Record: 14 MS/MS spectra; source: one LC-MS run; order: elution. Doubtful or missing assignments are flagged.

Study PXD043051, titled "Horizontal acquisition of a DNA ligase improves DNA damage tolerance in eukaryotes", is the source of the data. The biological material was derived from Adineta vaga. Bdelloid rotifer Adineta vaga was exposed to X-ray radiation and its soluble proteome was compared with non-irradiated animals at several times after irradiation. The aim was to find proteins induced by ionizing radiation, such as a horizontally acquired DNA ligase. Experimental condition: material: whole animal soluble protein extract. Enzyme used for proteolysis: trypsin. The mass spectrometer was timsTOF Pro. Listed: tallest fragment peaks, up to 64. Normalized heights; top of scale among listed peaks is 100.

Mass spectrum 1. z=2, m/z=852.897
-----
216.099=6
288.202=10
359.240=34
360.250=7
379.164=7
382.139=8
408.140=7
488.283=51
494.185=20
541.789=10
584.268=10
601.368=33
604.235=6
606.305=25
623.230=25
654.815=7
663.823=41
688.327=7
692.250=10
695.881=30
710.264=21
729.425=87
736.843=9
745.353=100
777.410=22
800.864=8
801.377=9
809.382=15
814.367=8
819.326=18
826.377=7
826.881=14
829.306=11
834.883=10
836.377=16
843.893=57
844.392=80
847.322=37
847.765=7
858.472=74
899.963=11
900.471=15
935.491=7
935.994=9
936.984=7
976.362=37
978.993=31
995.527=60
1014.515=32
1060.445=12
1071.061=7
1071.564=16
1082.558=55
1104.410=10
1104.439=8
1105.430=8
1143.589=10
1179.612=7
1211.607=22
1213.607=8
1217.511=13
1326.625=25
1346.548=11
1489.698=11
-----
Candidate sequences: unknown

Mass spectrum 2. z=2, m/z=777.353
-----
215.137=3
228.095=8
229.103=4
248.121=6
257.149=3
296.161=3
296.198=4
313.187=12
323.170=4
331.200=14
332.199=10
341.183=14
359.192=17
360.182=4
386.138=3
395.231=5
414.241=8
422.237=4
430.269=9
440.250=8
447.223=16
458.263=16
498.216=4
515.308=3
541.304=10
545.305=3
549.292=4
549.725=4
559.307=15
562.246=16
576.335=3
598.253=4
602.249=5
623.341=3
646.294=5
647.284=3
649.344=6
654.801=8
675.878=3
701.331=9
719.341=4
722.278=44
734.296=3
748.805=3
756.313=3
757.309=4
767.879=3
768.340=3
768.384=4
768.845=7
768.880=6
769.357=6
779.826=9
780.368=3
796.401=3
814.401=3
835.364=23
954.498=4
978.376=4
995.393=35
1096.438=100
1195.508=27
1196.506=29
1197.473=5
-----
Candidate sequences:
1. GSTIVTC(cam)IC(cam)DN(deam)GQK (0.95)
Chemical formula: C61H104N18O25S2; Theoretical neutral mass: 1552.6861 Da; Order not fixed by the main ion series: G1-T3, G12-K14
Matched peaks:
1096.438 y9
722.278 y6
995.393 y8
1196.506 y10 M+1
1195.508 y10
835.364 y7
359.192 b4
447.223 y4
458.263 b5
562.246 y5
559.307 b6
341.183 b4-H2O
331.200 a4
332.199 y3
541.304 b6-H2O
430.269 a5
701.331 b7-H2O
440.250 b5-H2O
228.095 b3-H2O
654.801 y11++
768.845 precursor-NH3++
646.294 y11-NH3++
719.341 b7
598.253 y10++
978.376 y8-NH3
768.340 precursor-H2O++
215.137 int TI

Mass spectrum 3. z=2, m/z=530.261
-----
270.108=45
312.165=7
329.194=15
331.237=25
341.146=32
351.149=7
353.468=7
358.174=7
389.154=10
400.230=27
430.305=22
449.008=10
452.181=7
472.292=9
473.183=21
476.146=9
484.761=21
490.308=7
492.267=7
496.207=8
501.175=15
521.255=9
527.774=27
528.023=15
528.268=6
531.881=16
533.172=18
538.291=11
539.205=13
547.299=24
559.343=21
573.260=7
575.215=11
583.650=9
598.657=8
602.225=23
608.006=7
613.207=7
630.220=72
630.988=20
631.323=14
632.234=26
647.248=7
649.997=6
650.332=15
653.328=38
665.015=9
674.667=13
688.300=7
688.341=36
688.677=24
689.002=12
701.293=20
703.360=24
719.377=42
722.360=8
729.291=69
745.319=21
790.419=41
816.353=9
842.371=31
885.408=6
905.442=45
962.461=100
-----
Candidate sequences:
1. PGDAC(cam)EVLAK (0.99)
Chemical formula: C44H74N12O16S; Theoretical neutral mass: 1058.5066 Da; Cleavage: one end was not made by the enzyme; Order not fixed by the main ion series: A9-K10
Matched peaks:
962.461 y9
630.220 b6
729.291 b7
905.442 y8
270.108 b3
719.377 y6
790.419 y7
341.146 b4
842.371 b8
331.237 y3
602.225 a6
430.305 y4
473.183 a5
559.343 y5
701.293 a7
501.175 b5
476.146 int DAC(cam)E
521.255 precursor-H2O++

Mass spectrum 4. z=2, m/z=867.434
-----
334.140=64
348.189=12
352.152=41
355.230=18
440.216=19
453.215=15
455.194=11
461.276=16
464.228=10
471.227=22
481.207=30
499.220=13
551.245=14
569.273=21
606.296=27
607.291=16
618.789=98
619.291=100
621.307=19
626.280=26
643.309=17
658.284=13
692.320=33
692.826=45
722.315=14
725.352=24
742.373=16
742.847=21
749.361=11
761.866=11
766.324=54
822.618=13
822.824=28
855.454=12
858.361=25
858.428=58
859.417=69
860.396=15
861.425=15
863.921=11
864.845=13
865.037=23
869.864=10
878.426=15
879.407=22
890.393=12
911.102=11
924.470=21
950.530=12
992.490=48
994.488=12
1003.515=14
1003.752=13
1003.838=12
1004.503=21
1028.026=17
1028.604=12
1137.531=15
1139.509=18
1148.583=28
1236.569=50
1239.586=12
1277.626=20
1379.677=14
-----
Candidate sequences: no peptide assigned

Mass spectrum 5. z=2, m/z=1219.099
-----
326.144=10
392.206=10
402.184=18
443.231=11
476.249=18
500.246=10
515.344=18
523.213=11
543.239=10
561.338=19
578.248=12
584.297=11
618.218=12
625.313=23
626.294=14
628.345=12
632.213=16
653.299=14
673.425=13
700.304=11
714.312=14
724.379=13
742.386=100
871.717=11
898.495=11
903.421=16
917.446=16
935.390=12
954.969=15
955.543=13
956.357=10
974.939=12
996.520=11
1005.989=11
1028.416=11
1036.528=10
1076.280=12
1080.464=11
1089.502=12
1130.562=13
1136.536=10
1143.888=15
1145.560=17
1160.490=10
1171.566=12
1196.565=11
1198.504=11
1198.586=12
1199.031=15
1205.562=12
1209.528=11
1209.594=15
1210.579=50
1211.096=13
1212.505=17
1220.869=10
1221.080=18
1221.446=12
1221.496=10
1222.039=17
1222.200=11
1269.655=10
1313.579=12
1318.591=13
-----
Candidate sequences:
1. WLQTNVPQDDDKC(cam)YASVVGIK isolated at M+1 (0.55)
2. other (0.45)
Matched peaks:
742.386 b6
625.313 b5-H2O
1145.560 b20++
1209.594 precursor-H2O++
626.294 b5-NH3
673.425 y7
724.379 b6-H2O
996.520 y9
1136.536 b20-H2O++

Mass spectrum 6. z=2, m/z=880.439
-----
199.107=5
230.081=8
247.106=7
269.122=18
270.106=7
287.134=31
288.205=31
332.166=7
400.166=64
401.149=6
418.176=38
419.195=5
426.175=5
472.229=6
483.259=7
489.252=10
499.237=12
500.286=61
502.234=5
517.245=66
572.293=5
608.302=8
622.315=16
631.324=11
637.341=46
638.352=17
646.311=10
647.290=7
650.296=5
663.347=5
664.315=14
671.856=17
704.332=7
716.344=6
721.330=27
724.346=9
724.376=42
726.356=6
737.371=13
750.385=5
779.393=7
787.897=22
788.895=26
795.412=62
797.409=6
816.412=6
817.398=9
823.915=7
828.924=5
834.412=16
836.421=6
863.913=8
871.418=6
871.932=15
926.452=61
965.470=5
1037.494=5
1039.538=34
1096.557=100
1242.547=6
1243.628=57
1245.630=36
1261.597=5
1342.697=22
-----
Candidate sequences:
1. NATMVFGLMASHPDVR(me) (0.65)
2. NATMVFGLMASHPD(me)VR (0.20)
Matched peaks for the first candidate:
1096.557 y10
517.245 b5
400.166 b4-H2O
795.412 y7
926.452 y8
500.286 y4
1243.628 y11
637.341 y5
724.376 y6
418.176 b4
1039.538 y9
288.205 y2
287.134 b3
721.330 b7
1342.697 y12
787.897 y14++
269.122 b3-H2O
671.856 y12++
622.315 y11++
834.412 b8
871.932 precursor-NH3++
664.315 b6
737.371 y13++
499.237 b5-H2O
489.252 a5
646.311 b6-H2O
817.398 b8-NH3
332.166 int TMV
483.259 y4-NH3
270.106 b3-NH3
647.290 b6-NH3
779.393 y14-NH3++
816.412 b8-H2O
401.149 b4-NH3
663.347 y12-NH3++
965.470 b9

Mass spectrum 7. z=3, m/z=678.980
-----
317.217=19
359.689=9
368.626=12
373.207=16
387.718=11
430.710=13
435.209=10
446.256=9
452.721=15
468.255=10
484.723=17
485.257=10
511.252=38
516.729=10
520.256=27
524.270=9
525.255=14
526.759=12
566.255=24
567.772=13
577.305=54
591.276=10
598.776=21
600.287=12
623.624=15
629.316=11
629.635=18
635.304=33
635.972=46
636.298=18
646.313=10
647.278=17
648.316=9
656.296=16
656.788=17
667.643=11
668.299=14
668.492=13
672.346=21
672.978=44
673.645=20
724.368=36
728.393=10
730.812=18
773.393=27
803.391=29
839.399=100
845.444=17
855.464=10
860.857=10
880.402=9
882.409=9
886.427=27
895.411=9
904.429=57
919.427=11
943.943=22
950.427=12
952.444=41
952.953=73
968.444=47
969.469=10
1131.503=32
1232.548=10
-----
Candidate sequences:
1. MPAK(cam)NFGTYEDFMEGLK (0.65)
2. other (0.35)
Matched peaks:
839.399 y7
952.953 y16++ M+1
904.429 b8
577.305 y5
968.444 y8
672.978 precursor-H2O+++
952.444 y16++
724.368 y6
635.304 y16+++
1131.503 y9
803.391 b7
886.427 b8-H2O
566.255 y9++
943.943 y16-NH3++
672.346 int PAK(cam)NFG
598.776 b10++
317.217 y3
484.723 y8++
647.278 b11-H2O++
656.296 b11++
452.721 b8++
525.255 b9-H2O++
950.427 y8-H2O
468.255 int PAK(cam)N
485.257 b4
1232.548 y10
446.256 y4
895.411 y15-NH3++

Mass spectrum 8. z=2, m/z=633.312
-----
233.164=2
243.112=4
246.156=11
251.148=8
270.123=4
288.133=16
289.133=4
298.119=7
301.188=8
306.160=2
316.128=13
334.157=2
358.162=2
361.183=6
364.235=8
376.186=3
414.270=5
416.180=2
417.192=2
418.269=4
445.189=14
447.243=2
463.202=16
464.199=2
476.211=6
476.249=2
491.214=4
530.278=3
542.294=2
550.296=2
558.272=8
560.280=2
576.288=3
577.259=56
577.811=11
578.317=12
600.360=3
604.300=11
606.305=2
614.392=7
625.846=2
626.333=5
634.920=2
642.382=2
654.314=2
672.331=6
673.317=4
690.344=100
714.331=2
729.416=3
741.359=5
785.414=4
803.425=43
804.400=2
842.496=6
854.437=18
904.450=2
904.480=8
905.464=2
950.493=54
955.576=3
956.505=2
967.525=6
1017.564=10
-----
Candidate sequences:
1. EWFILTN(deam)DAR (0.99)
Chemical formula: C58H84N14O18; Theoretical neutral mass: 1264.6088 Da; Order not fixed by the main ion series: E1-W2, A9-R10
Matched peaks:
690.344 y6
577.259 y5
950.493 y8
803.425 y7
288.133 a2
463.202 b3
445.189 b3-H2O
316.128 b2
246.156 y2
558.272 b4-H2O
298.119 b2-H2O
672.331 y6-H2O
361.183 y3
476.211 y4
785.414 y7-H2O
289.133 y5++
673.317 y6-NH3
576.288 b4
306.160 int WF-CO
334.157 int WF
560.280 y9-NH3++
447.243 int WFI

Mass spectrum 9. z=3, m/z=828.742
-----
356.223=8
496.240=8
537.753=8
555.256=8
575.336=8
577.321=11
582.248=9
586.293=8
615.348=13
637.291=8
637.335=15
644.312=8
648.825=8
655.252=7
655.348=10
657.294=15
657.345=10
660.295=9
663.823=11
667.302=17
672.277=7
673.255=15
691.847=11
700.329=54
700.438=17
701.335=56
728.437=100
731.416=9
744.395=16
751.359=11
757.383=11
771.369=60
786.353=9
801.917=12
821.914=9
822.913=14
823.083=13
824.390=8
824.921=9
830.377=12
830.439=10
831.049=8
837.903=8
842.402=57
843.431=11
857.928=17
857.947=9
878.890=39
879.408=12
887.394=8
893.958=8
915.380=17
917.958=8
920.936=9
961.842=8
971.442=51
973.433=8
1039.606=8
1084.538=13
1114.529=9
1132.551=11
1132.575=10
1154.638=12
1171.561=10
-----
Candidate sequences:
1. KLLE(me)MVPGGVDC(cam)SLEAAGFDYAK (0.25)
2. K(me)LLEMVPGGVDC(cam)SLEAAGFDYAK (0.10)
3. other (0.65)
Matched peaks for the first candidate:
728.437 b6
771.369 y7
842.402 y8
700.329 y6
971.442 y9
878.890 y17++
700.438 a6
657.294 y12-H2O++
1084.538 y10
823.083 precursor-NH3+++
830.377 y16++
691.847 b13-H2O++
757.383 b14++
577.321 b11++
1171.561 y11
657.345 b12++
821.914 b15++
824.390 y8-H2O
496.240 y4
586.293 y11++
648.825 b12-NH3++

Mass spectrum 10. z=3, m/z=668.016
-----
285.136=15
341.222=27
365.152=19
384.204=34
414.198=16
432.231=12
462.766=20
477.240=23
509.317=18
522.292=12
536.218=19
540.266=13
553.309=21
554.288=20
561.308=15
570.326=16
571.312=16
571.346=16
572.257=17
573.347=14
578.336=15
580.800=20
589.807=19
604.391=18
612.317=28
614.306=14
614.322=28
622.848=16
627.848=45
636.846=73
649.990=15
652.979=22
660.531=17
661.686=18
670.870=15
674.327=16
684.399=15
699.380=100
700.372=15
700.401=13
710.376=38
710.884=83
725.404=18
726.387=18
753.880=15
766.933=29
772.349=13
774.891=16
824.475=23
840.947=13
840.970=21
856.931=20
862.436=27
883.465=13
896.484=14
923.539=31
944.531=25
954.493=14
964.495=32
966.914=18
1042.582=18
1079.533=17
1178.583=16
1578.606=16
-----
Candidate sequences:
1. FHVDIIVVDTYPFN(deam)PPK (0.85)
2. other (0.15)
Chemical formula: C97H140N20O26; Theoretical neutral mass: 2001.0248 Da; Order not fixed by the main ion series: F1-H2, D4-I5, T10-Y11, P12-N14, P15-K17
Matched peaks:
384.204 b3
964.495 y8
923.539 b8
612.317 b5
341.222 y3
824.475 b7
725.404 b6
1178.583 y10
285.136 b2
561.308 b10-H2O++
700.372 y6
540.266 y9++

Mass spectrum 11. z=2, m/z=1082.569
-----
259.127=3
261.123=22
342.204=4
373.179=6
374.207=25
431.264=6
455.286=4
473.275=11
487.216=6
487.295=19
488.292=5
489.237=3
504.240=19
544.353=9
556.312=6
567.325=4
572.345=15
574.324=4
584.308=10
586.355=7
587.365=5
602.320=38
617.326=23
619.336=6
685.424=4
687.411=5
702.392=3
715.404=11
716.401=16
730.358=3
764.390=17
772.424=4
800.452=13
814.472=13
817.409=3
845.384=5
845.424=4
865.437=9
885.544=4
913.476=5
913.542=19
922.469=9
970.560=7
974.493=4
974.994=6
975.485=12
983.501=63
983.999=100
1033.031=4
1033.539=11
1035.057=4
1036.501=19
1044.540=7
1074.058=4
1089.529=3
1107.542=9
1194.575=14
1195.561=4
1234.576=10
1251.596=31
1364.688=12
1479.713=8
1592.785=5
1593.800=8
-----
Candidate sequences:
1. VVPYIIDLGSANGTFLNNQ(deam)K (0.60)
2. VVPYIIDLGSANGTFLN(deam)NQK (0.20)
3. VVPYIIDLGSANGTFLNN(deam)QK (0.20)
Matched peaks for the first candidate:
983.999 y18++ M+1
983.501 y18++
602.320 int PYIID
1251.596 y12
374.207 int PYI
617.326 y5
261.123 int PY
504.240 y4
913.542 b8
1036.501 y9
764.390 y6
572.345 b5
1194.575 y11
800.452 b7
1364.688 y13
715.404 int PYIIDL
473.275 int VPYI
1234.576 y12-NH3
922.469 y8
544.353 a5
865.437 y7
1107.542 y10
1479.713 y14
1593.800 y15 M+1
970.560 b9
373.179 y3-NH3
974.994 y18-NH3++
487.216 y4-NH3
1592.785 y15
685.424 b6
1033.031 y19++
455.286 int IIDL
1074.058 precursor-NH3++
342.204 int IID
885.544 a8
974.493 y18-H2O++
1089.529 y10-H2O
259.127 y2-NH3

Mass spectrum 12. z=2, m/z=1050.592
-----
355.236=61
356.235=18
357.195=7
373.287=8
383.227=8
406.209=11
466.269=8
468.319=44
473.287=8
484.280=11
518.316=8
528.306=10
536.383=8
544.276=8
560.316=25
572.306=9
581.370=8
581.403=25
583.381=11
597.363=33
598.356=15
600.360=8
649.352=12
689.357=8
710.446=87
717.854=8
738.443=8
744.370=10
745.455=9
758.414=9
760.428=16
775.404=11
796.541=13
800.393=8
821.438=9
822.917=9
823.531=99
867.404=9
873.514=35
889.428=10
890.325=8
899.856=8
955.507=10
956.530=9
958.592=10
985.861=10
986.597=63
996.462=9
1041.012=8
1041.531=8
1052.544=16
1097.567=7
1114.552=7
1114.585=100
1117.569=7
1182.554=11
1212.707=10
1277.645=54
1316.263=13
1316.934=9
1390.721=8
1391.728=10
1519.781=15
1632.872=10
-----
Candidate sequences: no confident match

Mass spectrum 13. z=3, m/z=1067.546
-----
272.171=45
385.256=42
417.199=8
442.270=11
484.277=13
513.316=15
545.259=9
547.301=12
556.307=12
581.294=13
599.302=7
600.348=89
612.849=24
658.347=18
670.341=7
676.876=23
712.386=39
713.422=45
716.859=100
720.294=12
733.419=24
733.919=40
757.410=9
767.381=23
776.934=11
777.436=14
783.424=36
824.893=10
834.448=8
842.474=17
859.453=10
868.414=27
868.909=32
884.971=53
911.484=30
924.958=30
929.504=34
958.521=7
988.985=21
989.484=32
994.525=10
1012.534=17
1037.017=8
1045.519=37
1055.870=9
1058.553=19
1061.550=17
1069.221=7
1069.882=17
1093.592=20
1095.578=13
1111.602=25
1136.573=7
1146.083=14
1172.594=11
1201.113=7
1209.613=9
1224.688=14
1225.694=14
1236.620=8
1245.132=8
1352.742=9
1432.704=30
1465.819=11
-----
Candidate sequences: not identified

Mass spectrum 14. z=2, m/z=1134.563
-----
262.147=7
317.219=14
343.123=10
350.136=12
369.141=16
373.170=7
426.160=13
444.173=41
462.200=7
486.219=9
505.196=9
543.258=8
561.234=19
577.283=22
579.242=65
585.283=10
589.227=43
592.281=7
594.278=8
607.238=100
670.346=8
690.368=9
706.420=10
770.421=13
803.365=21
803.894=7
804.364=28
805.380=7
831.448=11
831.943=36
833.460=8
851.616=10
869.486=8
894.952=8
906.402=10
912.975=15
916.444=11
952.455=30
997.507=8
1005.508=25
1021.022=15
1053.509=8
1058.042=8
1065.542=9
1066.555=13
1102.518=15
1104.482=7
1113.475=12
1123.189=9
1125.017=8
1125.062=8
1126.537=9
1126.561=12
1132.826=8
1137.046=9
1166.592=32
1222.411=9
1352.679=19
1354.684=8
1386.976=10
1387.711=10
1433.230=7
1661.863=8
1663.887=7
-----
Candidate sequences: not identified